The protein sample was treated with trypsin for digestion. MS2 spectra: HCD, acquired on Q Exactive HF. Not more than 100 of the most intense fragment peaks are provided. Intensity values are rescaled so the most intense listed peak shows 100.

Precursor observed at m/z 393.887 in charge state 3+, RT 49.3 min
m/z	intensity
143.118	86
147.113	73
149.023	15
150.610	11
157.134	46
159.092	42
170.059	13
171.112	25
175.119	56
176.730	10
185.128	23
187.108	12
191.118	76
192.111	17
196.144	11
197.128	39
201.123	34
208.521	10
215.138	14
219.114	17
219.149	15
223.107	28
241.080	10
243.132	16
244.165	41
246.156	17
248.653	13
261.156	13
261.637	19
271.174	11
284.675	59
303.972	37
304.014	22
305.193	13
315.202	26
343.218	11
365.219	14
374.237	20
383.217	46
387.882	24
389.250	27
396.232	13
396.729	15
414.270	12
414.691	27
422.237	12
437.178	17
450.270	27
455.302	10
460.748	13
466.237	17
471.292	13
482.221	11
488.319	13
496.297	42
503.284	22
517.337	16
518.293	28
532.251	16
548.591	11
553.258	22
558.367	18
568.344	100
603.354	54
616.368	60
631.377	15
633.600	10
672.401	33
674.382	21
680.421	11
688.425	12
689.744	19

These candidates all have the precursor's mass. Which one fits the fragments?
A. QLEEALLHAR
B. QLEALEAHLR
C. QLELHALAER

The answer is A, QLEEALLHAR. b and y ions that find a matching peak: 8 for A, 3 for B and 1 for C.

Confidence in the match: almost certain, 99%
Interpreted peaks: 175.119: y1, 246.156: y2, 383.217: y3, 192.111: y3++, 496.297: y4, 248.653: y4++, 305.193: y5++, 680.421: y6, 396.232: y7-H2O++, 460.748: y8-H2O++, 482.221: b4-H2O, 553.258: b5-H2O, 387.882: parent-H2O+++